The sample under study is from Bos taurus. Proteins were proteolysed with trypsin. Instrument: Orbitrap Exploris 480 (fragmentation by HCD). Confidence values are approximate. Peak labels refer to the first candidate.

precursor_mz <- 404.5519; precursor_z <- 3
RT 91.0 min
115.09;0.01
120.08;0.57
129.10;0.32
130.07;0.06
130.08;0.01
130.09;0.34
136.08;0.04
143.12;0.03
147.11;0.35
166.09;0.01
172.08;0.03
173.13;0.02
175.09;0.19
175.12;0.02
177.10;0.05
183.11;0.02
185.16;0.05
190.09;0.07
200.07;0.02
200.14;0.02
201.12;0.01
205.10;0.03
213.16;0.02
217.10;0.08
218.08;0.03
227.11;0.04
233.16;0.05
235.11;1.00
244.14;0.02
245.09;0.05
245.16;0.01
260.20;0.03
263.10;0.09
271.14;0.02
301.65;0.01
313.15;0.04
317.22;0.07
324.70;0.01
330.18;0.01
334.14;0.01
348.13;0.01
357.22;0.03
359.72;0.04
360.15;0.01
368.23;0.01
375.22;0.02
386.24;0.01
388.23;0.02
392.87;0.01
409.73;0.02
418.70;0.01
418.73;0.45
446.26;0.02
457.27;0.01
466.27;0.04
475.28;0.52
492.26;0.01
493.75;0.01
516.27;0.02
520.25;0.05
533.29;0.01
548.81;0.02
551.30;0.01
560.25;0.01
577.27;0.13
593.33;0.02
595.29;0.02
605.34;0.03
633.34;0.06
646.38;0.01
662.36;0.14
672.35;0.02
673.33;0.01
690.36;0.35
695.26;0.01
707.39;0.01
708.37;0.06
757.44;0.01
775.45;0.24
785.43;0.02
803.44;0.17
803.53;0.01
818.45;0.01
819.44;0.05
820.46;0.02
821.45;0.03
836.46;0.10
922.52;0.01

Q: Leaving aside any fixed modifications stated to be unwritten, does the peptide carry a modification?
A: Nope.

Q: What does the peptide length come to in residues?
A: Peptide length = 10 residues.

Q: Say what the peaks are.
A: 147.11 (y1); 260.20 (y2); 317.22 (y3); 446.26 (y4); 593.33 (y5); 375.22 (y6(2+)); 836.46 (y7); 418.73 (y7(2+)); 475.28 (y8(2+)); 548.81 (y9(2+)); 263.10 (b2); 129.10 (y1-H2O); 130.09 (y1-NH3); 818.45 (y7-H2O); 819.44 (y7-NH3); 409.73 (y7-H2O(2+)); 466.27 (y8-H2O(2+)); 245.09 (b2-H2O); 301.65 (b5-NH3(2+)); 235.11 (a2); 173.13 (IS-CO internal); 183.11 (IS-H2O internal); 201.12 (IS internal); 244.14 (SR internal); 334.14 (FEG internal); 357.22 (ISR internal); 520.25 (SRFE internal); 120.08 (imm(F))

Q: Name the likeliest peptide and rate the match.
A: DFISRFEGLK (99%)

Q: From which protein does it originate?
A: Glutathione S-transferase Mu 1 (GSTM1, Q9N0V4), residues 183 to 192; the same sequence is also encoded elsewhere (other genes: 1).

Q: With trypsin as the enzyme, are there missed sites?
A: The count is 1, after R5.

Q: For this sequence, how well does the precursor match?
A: The m/z calculates to 404.5522, so the error is -0.6 ppm.

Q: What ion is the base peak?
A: The ion a2 accounts for m/z 235.11: the first 2 residues (DF), charge 1+, minus CO.